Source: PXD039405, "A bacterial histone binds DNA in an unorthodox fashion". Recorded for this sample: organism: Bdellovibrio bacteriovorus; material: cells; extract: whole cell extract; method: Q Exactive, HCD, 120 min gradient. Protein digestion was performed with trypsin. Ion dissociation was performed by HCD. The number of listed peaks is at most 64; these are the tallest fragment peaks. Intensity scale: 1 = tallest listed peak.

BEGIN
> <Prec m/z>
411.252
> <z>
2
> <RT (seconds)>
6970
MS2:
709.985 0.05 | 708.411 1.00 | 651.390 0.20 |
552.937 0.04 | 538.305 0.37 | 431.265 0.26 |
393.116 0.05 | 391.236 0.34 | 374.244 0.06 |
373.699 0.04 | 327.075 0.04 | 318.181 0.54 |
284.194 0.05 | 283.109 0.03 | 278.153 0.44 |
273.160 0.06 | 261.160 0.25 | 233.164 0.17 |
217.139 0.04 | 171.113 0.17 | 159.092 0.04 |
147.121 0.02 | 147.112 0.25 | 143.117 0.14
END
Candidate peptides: {"LGLFLMK": "99%"}
Modified residues: none
Calculated mass: 820.4881 Da
Bonds covered: 6 of 6
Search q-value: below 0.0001
Measured neutral mass: 820.489 Da
Fragment annotation: a2 143.117, y1 147.112, b2 171.113, internal LF-CO 233.164, internal LF 261.160, y2 278.153, b3 284.194, internal GLF 318.181, internal LFL 374.244, y3 391.236, b4 431.265, y4 538.305, y5 651.390, y6 708.411